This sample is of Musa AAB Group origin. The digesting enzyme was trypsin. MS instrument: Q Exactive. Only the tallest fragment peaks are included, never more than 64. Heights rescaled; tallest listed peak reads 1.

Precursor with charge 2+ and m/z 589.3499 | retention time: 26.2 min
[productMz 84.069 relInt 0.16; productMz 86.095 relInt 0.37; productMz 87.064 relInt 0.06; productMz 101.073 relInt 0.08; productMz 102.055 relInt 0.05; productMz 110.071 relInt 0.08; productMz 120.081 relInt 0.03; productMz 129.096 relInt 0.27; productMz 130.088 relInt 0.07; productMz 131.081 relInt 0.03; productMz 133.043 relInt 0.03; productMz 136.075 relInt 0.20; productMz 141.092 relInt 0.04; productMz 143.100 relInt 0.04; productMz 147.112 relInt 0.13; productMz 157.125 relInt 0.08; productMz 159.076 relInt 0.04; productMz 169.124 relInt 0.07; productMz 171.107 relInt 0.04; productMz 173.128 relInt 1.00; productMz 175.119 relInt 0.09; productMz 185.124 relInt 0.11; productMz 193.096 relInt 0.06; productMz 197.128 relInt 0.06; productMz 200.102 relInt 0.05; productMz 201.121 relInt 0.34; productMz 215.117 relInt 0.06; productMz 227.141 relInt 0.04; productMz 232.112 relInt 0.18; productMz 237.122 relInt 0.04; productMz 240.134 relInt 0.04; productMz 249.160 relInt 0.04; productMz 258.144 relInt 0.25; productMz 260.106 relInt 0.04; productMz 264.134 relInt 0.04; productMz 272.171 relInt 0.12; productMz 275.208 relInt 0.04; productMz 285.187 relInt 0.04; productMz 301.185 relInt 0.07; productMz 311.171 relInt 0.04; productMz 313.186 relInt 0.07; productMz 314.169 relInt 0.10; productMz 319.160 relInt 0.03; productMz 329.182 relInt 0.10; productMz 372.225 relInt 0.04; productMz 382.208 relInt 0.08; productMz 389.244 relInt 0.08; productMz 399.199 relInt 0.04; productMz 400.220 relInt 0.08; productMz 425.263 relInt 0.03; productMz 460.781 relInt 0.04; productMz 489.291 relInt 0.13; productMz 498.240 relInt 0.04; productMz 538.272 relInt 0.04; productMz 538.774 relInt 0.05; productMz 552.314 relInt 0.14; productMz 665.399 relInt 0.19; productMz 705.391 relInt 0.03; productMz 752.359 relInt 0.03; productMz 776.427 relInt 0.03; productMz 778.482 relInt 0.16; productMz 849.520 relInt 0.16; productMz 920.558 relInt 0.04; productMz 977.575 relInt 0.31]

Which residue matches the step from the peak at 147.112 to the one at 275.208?
The observed gap, 128.096, agrees with the residue mass of lysine (K), 128.095.

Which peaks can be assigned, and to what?
147.112 [y1 +K], 275.208 [y2 +K], 552.314 [y4 +YN], 665.399 [y5 +I], 778.482 [y6 +I], 849.520 [y7 +A], 425.263 [y7^2], 920.558 [y8 +A], 460.781 [y8^2], 977.575 [y9 +G], 489.291 [y9^2], 201.121 [b2 +SL], 258.144 [b3 +G], 329.182 [b4 +A], 400.220 [b5 +A], 130.088 [y1-NH3], 372.225 [y3-NH3], 240.134 [b3-H2O], 311.171 [b4-H2O], 382.208 [b5-H2O], 173.128 [a2], 301.185 [a4], 200.102 [internal-GAA], 313.186 [internal-LGAA], 86.095 [imm. L/I], 136.075 [imm. Y]

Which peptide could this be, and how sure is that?
SLGAAIIYNKK
Confidence: 0.99
Not ruled out: none

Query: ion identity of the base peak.
m/z 173.128: a2, the first 2 residues (SL), charge 1+, minus CO.

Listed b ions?
b2, b3, b4 and b5.

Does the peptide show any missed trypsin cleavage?
1 found, after K10.

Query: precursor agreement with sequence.
Since the calculated m/z is 589.3506, the error works out to -1.2 ppm.